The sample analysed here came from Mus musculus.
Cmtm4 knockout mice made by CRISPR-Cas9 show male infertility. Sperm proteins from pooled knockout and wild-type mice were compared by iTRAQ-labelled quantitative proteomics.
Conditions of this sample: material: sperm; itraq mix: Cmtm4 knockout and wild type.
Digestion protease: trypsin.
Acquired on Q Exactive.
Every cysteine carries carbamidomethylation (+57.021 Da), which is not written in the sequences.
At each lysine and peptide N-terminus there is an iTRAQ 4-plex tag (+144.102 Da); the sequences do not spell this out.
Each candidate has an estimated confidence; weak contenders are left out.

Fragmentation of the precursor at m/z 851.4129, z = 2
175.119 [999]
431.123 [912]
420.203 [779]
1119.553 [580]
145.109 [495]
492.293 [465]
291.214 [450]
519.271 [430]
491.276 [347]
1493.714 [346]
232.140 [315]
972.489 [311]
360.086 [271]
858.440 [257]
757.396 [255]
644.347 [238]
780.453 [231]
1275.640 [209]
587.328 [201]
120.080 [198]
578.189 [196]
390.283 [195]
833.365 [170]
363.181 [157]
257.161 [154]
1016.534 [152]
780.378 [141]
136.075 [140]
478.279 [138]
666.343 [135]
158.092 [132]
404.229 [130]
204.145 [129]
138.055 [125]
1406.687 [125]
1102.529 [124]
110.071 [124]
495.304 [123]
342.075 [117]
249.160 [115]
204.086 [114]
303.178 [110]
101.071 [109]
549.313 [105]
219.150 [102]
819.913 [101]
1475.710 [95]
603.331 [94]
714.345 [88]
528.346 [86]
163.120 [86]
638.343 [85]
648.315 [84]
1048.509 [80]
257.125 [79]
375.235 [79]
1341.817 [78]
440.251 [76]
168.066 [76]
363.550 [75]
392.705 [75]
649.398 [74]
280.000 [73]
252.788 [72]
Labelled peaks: 175.119 y(1), 303.178 y(2), 587.328 y(5), 232.140 b(1), 363.181 b(2), 420.203 b(3), 519.271 b(4), 666.343 b(5), 780.378 b(6), 158.092 y(1)-17, 757.396 y(7)-64, 858.440 y(8)-64, 972.489 y(9)-64, 1119.553 y(10)-64, 1275.640 y(12)-64, 1406.687 y(13)-64, 204.145 a(1), 491.276 a(4), 638.343 a(5), 101.071 Q immonium, 120.080 F immonium, 145.109 tag ion
Candidates: {"SMGVFNTSM[Oxidation]GNLQR": "almost certain"}
Modifications: oxidation on M9
Monoisotopic mass: 1700.8096 Da
Share of listed intensity explained: 49%
Backbone bonds with an ion: 9 of 13
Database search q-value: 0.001
Taxon: Mus musculus
Measured neutral mass: 1700.811 Da
Residues the ladder does not order: T7-M9, G10-L12